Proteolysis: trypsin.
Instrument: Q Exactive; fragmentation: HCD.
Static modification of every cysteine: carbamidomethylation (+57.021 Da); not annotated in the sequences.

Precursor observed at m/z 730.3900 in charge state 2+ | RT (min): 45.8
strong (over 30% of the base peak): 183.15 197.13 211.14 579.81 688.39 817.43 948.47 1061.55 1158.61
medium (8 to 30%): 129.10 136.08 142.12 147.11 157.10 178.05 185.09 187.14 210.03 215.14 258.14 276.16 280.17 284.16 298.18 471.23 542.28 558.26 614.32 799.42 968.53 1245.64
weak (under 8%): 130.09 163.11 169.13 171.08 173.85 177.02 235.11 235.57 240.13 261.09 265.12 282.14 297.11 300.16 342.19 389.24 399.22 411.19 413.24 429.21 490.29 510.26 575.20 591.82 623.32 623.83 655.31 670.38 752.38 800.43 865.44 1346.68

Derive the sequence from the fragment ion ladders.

The precursor sits at m/z 730.3900 with charge 2+, so the neutral mass is 1458.765 Da.

y ions in order from the C-terminus, measured from water plus a proton (19.018):
y1 147.11: +128.09 = K
y2 276.16: +129.05 = E
y3 389.24: +113.08 = L/I
y4 490.29: +101.05 = T
y6 688.39: +198.10 = tentatively P + T, order unknown
y7 817.43: +129.04 = E
y8 948.47: +131.04 = M
y9 1061.55: +113.08 = L/I
y10 1158.61: +97.06 = P
y11 1245.64: +87.03 = S
y12 1346.68: +101.04 = T
From the last y ion up to MH+: 113.09 = L/I

Sequence with mass gaps: LTSPLME[198.10 Da]TLEK. Each L may be isoleucine.

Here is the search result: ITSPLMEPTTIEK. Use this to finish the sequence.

198.10 = PT (calculated 198.100)
Total: 1458.764 Da calculated, 1458.765 Da from the precursor.

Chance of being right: 0.99
Fragment annotation: {"688.39": "y6", "948.47": "y8", "197.13": "b2-H2O", "579.81": "y10^2+", "1158.61": "y10", "1061.55": "y9", "183.15": "int PL-CO", "817.43": "y7", "211.14": "int PL", "1245.64": "y11", "284.16": "b3-H2O", "187.14": "a2", "298.18": "int SPL", "280.17": "int SPL-H2O", "471.23": "int PLME", "185.09": "int SP", "157.10": "int SP-CO", "799.42": "y7-H2O", "129.10": "y1-H2O", "215.14": "b2", "147.11": "y1", "614.32": "y11-H2O^2+", "258.14": "y2-H2O", "542.28": "int PTTIE", "276.16": "y2", "1346.68": "y12", "490.29": "y4", "389.24": "y3", "342.19": "int PLM", "429.21": "int SPLM", "623.32": "y11^2+", "130.09": "y1-NH3", "670.38": "y6-H2O", "413.24": "int PTTI", "300.16": "int PTT", "282.14": "int PTT-H2O", "261.09": "int ME"}